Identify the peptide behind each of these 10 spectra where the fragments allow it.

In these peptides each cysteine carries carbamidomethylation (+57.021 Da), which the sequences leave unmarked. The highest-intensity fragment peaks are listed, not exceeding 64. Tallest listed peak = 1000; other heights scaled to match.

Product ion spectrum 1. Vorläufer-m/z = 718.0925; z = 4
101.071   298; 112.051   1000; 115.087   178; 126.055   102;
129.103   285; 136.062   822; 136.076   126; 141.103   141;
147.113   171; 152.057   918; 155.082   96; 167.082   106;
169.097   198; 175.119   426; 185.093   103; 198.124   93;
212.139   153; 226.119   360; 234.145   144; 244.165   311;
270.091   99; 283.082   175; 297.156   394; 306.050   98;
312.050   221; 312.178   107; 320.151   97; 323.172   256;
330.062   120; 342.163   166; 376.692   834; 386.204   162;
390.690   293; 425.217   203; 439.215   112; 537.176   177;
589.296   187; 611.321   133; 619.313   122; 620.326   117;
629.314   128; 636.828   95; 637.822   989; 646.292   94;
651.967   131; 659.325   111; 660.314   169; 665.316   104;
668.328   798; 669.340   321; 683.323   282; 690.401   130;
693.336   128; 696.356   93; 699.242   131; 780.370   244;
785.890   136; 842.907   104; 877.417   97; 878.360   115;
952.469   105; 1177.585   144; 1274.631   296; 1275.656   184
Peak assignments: {"y1": 175.119, "y2": 312.178, "y5": 696.356, "y7": 952.469, "y9": 1177.585, "y9 2+": 589.296, "y10": 1274.631, "y10 2+": 637.822, "y13 2+": 785.890, "b8": 878.360, "y10-NH3 2+": 629.314, "y11-NH3 2+": 693.336, "b7-H3PO4": 683.323, "b8-H3PO4": 780.370, "b9-H3PO4": 877.417, "internal QPA": 297.156, "internal PPQ": 323.172, "internal QPAQ": 425.217, "Q immonium": 101.071}
Best hit: LPSANMS[+79.9663]PPPPQPAQPPQQQQQQHR selected as M+2
Probability: 60%
Competing matches: LPS[+79.9663]ANMSPPPPQPAQPPQQQQQQHR selected as M+2 - 25%

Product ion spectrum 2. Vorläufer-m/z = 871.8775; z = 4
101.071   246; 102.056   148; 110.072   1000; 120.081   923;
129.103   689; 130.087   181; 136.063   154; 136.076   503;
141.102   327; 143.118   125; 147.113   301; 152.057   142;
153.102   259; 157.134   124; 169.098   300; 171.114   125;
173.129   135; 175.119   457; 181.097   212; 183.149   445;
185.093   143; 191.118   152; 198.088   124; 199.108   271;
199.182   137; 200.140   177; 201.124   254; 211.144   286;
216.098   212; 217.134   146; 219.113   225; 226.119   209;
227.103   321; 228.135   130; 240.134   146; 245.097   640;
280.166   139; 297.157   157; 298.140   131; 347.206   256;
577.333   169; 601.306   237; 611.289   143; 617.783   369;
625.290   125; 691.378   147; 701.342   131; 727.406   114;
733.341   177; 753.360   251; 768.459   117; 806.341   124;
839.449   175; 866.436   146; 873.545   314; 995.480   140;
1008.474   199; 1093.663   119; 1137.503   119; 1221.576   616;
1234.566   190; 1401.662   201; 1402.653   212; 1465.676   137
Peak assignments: {"y1": 175.119, "y3": 347.206, "y5": 625.290, "y6": 753.360, "y7": 866.436, "y8": 995.480, "y10": 1221.576, "y10 2+": 611.289, "y12": 1465.676, "y12 2+": 733.341, "b2": 211.144, "y12-CH4SO": 1401.662, "b3-H3PO4": 280.166, "a2": 183.149, "Q immonium": 101.071, "E immonium": 102.056, "H immonium": 110.072, "Y immonium": 136.076}
Best hit: LPS[+79.9663]EGGSGHDAHQLEEGHVPM[+15.9949]PEEIQYDTAR selected as M+2
Probability: 50%
Competing matches: LPSEGGS[+79.9663]GHDAHQLEEGHVPM[+15.9949]PEEIQYDTAR selected as M+2 - 30%; LPSEGGS[+79.9663]GHDAHQ[+0.9840]LEEGHVPM[+15.9949]PEEIQYDTAR selected as M+1 - 10%

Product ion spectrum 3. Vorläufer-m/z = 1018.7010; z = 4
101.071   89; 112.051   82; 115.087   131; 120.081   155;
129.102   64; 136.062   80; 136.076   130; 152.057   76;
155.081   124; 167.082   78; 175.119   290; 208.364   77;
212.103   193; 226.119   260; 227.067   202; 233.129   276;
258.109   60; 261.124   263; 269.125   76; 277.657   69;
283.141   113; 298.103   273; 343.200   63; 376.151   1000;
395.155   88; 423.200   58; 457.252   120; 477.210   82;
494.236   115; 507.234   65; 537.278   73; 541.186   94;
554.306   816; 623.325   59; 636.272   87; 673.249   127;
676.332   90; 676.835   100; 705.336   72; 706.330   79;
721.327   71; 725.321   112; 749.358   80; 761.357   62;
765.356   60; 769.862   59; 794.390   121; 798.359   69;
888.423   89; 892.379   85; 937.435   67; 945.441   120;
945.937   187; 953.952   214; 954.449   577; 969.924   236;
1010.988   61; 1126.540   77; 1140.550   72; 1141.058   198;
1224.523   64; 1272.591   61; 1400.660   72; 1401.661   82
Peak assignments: {"y1": 175.119, "Q immonium": 101.071, "F immonium": 120.081, "Y immonium": 136.076}
Best hit: NNS[+79.9663]NHADALEMDGDAGGYREFAAPFFEQLREVTYR selected as M+1
Probability: 15%
Competing matches: NNSNHADALEMDGDAGGY[+79.9663]REFAAPFFEQLREVTYR selected as M+1 - 10%; NNSNHADALEMDGDAGGYREFAAPFFEQLREVTY[+79.9663]R selected as M+1 - 10%; another sequence or form - 65%

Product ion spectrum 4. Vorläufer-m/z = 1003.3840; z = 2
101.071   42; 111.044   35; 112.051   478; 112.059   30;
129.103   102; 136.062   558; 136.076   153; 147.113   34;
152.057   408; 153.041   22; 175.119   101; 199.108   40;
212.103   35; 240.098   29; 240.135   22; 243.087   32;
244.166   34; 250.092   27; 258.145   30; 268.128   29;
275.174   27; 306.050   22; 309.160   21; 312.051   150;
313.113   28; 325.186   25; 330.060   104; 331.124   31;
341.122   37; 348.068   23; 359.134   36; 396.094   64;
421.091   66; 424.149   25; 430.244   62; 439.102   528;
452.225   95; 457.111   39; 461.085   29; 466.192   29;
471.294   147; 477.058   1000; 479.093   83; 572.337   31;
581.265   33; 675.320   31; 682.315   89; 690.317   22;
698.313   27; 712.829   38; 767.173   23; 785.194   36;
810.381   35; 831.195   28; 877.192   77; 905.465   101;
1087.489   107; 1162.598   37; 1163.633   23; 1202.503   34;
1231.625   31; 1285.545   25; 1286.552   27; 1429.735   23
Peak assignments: {"y1": 175.119, "y4": 452.225, "y5": 581.265, "y6": 682.315, "y7": 810.381, "y10": 1087.489, "y11": 1202.503, "b4": 331.124, "y12-H3PO4": 1285.545, "b4-H2O": 313.113, "Q immonium": 101.071, "Y immonium": 136.076, "y12-H3PO4 13C": 1286.552}
Best hit: TDGGYQT[+79.9663]DGGYQTEGGYR selected as M+1
Probability: 70%
Competing matches: TDGGY[+79.9663]QTDGGYQTEGGYR selected as M+1 - 20%

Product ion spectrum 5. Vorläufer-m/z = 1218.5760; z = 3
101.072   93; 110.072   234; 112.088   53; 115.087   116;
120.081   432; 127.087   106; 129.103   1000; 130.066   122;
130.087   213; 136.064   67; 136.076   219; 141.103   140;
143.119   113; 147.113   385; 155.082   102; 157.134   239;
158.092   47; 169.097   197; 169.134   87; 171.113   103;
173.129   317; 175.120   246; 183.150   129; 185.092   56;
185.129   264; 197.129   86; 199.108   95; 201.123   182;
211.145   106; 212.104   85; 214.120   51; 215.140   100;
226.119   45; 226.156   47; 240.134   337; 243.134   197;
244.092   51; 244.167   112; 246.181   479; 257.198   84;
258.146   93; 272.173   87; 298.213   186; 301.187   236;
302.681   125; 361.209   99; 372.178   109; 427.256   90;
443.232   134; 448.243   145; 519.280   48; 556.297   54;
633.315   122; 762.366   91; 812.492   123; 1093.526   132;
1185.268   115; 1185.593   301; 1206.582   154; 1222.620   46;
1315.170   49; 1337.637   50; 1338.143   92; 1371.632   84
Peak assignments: {"y1": 147.113, "y2": 246.181, "y3": 361.209, "y4": 448.243, "y5": 519.280, "y6": 633.315, "y7": 762.366, "y10": 1093.526, "b2": 185.129, "b3": 298.213, "b4": 427.256, "b5": 556.297, "b7": 812.492, "y1-H2O": 129.103, "y1-NH3": 130.087, "y26-H3PO4 2+": 1371.632, "b25-H3PO4 2+": 1315.170, "a2": 157.134, "prec-H3PO4 3+": 1185.268, "internal LEE": 372.178, "R-NH3 immonium": 112.088, "F immonium": 120.081, "Y immonium": 136.076, "prec-H3PO4 3+ 13C": 1185.593}
Best hit: AILEEKKSFDASAANVRPFSEST[+79.9663]PAYENASDVK selected as M+2
Probability: 35%
Competing matches: AILEEKKSFDASAANVRPFSES[+79.9663]TPAYENASDVK selected as M+2 - 15%; AILEEKKS[+79.9663]FDASAANVRPFSESTPAYENASDVK selected as M+2 - 10%; AILEEKKSFDAS[+79.9663]AANVRPFSESTPAYENASDVK selected as M+2 - 10%; another sequence or form - 30%

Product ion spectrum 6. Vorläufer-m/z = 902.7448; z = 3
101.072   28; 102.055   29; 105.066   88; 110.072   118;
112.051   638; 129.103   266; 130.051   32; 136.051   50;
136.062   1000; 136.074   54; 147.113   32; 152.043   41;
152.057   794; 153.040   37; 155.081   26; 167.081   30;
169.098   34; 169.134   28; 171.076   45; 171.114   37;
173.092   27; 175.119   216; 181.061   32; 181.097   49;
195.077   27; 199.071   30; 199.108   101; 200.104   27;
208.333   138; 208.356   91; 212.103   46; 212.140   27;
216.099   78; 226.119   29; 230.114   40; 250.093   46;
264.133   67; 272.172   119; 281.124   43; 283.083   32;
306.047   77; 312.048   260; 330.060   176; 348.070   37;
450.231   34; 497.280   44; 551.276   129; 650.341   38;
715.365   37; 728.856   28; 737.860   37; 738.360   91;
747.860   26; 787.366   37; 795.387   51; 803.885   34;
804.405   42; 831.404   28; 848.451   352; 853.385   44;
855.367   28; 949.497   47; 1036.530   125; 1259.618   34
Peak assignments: {"y1": 175.119, "y4": 450.231, "y5": 551.276, "y6": 650.341, "y8": 848.451, "y9": 949.497, "y10": 1036.530, "b3 2+": 173.092, "b7": 715.365, "y16-H3PO4 2+": 737.860, "b2-H2O": 212.140, "E immonium": 102.055, "y16-H3PO4 2+ 13C": 738.360}
Best hit: TKDGAEIETSTPGGS[+79.9663]GTSTPTVTSSTR selected as M+1
Probability: 45%
Competing matches: TKDGAEIETSTPGGSGT[+79.9663]STPTVTSSTR selected as M+1 - 25%; TKDGAEIETST[+79.9663]PGGSGTSTPTVTSSTR selected as M+1 - 15%; another sequence or form - 15%

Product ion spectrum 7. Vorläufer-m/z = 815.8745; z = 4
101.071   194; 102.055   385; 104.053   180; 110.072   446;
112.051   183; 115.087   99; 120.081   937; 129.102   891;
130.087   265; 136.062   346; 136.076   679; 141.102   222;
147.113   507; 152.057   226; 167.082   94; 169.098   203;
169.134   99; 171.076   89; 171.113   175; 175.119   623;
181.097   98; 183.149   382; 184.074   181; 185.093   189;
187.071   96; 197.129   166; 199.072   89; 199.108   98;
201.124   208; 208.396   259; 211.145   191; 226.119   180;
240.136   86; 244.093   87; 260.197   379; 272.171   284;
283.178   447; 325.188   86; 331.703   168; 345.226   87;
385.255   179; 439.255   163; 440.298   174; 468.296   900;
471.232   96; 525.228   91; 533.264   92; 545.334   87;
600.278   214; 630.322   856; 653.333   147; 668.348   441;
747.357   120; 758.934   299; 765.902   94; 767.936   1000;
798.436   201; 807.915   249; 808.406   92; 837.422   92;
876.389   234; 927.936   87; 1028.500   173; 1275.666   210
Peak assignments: -
Best hit: no confident match

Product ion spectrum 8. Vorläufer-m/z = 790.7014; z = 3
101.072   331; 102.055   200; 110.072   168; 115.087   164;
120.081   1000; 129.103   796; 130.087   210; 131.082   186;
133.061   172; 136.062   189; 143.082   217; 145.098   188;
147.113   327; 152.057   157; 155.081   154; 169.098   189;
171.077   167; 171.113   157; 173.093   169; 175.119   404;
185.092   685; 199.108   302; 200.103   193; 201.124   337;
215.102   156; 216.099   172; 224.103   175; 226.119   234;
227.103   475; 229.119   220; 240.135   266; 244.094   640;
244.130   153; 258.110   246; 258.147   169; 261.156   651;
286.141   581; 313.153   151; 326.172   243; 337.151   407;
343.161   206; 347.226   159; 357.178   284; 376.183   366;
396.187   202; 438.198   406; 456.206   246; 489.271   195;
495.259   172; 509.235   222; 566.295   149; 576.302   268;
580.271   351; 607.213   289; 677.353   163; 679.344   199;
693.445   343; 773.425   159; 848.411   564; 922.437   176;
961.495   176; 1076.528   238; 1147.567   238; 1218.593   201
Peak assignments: -
Best hit: unassigned

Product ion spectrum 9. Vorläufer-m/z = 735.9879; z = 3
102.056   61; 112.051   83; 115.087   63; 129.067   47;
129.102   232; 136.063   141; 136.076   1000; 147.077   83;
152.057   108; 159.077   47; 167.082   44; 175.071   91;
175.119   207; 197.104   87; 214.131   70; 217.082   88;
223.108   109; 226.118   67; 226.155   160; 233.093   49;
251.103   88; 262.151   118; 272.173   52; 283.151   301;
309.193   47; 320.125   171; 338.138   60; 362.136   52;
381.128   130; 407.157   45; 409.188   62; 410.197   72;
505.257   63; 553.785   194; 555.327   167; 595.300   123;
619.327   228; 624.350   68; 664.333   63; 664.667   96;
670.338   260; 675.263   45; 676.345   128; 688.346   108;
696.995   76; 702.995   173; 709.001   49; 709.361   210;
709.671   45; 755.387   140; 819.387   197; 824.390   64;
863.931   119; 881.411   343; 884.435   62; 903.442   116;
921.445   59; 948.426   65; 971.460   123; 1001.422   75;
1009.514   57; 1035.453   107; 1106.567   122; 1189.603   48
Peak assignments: {"y1": 175.119, "y7": 709.361, "y8": 824.390, "y9": 881.411, "y10": 1009.514, "y10 2+": 505.257, "y11": 1106.567, "y11 2+": 553.785, "b2": 214.131, "b3": 381.128, "y12-H3PO4": 1189.603, "y18-H3PO4 2+": 863.931, "b2-NH3": 197.104, "b3-H3PO4": 283.151, "b7-H3PO4": 595.300, "b7-H2O": 675.263, "b7-H2O 2+": 338.138, "b10-H3PO4": 1001.422, "prec-H3PO4 3+": 702.995, "internal DGSF": 407.157}
Best hit: GRS[+79.9663]PGTGPQT[+79.9663]PKGDGSFAATR selected as M+1
Probability: 95%
Competing matches: none found
Formula: C85H139N29O36P2
Order taken from the database: G1-R2, P4-T10, G15-T20

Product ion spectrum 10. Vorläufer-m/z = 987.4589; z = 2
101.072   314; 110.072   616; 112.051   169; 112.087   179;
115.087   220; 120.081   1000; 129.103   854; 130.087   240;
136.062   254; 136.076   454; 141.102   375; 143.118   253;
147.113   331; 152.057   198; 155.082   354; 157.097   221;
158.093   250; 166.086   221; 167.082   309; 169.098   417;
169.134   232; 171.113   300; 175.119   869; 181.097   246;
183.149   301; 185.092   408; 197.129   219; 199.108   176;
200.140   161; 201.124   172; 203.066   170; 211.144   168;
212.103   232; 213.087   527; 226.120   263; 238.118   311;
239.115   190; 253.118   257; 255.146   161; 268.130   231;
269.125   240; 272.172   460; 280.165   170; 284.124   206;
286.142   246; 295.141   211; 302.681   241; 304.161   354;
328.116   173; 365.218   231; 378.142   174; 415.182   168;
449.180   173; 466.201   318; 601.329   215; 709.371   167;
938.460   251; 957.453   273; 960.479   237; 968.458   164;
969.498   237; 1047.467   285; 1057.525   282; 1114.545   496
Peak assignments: {"y1": 147.113, "y3": 365.218, "y7": 709.371, "y10": 960.479, "y11": 1057.525, "y12": 1114.545, "b2": 169.098, "b3": 226.120, "y1-H2O": 129.103, "y1-NH3": 130.087, "y2-H2O": 200.140, "y2-NH3": 201.124, "b6-H3PO4": 466.201, "a2": 141.102, "internal GPG": 212.103, "internal PGN": 269.125, "H immonium": 110.072, "F immonium": 120.081}
Best hit: APGNGS[+79.9663]PVVGPGGHGGVMFAK selected as M+1
Probability: 90%
Competing matches: none found
Formula: C83H130N25O27PS
Order taken from the database: A1-P2, N4-V9, G12-H14, G15-M18, F19-A20

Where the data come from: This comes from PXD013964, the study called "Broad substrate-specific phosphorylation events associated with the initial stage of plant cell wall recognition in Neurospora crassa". Organism(s): Neurospora crassa. Proteolysis: trypsin. The spectra were recorded on Q Exactive.